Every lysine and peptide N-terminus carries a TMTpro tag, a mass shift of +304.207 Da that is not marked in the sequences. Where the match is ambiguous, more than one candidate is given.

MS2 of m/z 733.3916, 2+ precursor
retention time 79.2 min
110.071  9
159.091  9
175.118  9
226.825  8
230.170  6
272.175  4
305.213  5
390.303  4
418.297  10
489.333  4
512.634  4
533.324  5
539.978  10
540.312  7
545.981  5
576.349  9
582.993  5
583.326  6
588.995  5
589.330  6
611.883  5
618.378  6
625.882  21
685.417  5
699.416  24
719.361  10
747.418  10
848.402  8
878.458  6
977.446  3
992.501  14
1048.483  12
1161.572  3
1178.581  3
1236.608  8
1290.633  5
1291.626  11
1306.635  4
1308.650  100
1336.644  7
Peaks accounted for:
175.118	y(1) +R
719.361	y(5)
848.402	y(6) +E
977.446	y(7) +E
1048.483	y(8) +A
418.297	b(1) +L
489.333	b(2) +A
618.378	b(3) +E
747.418	b(4) +E
878.458	b(5) +M
992.501	b(6) +N
1178.581	b(7) +W
390.303	a(1)
159.091	imm. W
305.213	whole tag
Possible sequences:
* LAEEMNWIR [99%]
PTMs: only the fixed ones; Molecular formula: C59[13C]7H105N15[15N]2O18S; Precursor error: -2.3 ppm; Bond coverage: 8 of 8; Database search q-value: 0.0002; Protein match: Uncharacterized protein (Bd2997, Q6MIZ7); Protein positions: 33-41; Protein's organism: Bdellovibrio bacteriovorus; Neutral mass: 1464.769 Da; Stretches of unproven order: none

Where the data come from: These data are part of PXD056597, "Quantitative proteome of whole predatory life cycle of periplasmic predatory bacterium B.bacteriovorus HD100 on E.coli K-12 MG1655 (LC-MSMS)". The biological material was derived from Bdellovibrio bacteriovorus HD100. Recorded for this sample: strain: HD100 and K-12 MG1655; material: cell pellet; genotype: wild type; medium: Ca/HEPES buffer. The digestion used trypsin. Acquired on Orbitrap Fusion Lumos.